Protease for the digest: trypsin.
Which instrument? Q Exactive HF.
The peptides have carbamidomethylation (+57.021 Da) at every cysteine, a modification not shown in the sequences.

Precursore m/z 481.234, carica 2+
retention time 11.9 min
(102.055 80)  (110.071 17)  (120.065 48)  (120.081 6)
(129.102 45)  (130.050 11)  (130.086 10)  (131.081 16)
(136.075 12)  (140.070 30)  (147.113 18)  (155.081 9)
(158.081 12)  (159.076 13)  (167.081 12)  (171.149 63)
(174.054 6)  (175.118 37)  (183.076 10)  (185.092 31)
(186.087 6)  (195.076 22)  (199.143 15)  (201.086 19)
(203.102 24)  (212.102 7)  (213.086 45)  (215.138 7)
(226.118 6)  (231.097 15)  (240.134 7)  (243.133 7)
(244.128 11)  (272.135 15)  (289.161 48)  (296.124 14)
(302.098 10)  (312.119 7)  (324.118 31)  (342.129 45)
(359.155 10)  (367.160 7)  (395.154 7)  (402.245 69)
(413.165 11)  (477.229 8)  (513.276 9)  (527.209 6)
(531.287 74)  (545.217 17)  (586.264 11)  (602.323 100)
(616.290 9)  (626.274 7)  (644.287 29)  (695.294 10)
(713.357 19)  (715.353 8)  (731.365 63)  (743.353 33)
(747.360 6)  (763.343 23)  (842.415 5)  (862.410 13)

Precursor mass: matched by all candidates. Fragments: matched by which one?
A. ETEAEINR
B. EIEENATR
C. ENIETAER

Result: A, ETEAEINR.

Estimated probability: 99%
Fragment assignments: 175.118 (y1+); 289.161 (y2+); 402.245 (y3+); 531.287 (y4+); 602.323 (y5+); 731.365 (y6+); 231.097 (b2+); 272.135 (y2-NH3+); 513.276 (y4-H2O+); 713.357 (y6-H2O+); 213.086 (b2-H2O+); 342.129 (b3-H2O+); 413.165 (b4-H2O+); 102.055 (a1+); 203.102 (a2+); 183.076 (internal-EA-H2O); 201.086 (internal-EA); 215.138 (internal-EI-CO); 243.133 (internal-EI)